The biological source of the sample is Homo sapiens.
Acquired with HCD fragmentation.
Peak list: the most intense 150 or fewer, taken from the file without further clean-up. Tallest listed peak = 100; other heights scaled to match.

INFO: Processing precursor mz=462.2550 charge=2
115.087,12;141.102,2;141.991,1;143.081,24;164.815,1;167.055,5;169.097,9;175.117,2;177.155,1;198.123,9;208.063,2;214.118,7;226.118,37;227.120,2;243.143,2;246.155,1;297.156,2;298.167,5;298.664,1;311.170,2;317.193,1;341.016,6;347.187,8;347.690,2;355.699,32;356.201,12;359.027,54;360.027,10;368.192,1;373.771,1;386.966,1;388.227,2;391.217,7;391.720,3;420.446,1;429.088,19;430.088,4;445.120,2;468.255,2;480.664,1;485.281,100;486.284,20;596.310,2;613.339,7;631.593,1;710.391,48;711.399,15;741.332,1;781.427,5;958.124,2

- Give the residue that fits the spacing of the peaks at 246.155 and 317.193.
  A residue mass of 71.037, that of alanine (A), matches the observed gap of 71.038.

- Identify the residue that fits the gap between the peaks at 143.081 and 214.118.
  Subtraction gives 71.037, which matches the residue mass of alanine (A) (71.037).

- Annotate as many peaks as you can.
  175.117 y1 +R, 246.155 y2 +A, 317.193 y3 +A, 388.227 y4 +A, 485.281 y5 +P, 243.143 y5^2, 613.339 y6 +Q, 710.391 y7 +P, 355.699 y7^2, 781.427 y8 +A, 391.217 y8^2, 143.081 b2 +AA, 214.118 b3 +A, 311.170 b4 +P, 468.255 y5-NH3, 596.310 y6-NH3, 347.187 y7-NH3^2, 115.087 a2, 141.102 AP-CO internal, 169.097 AP internal, 198.123 PQ-CO internal, 226.118 PQ internal, 297.156 APQ internal, 368.192 AAPQ internal, 227.120 PQ internal isotope, 347.690 y7-NH3^2 isotope, 356.201 y7^2 isotope, 391.720 y8^2 isotope, 486.284 y5 isotope, 711.399 y7 isotope

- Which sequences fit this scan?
  #1 AAAPQPAAAR	almost certain, 99%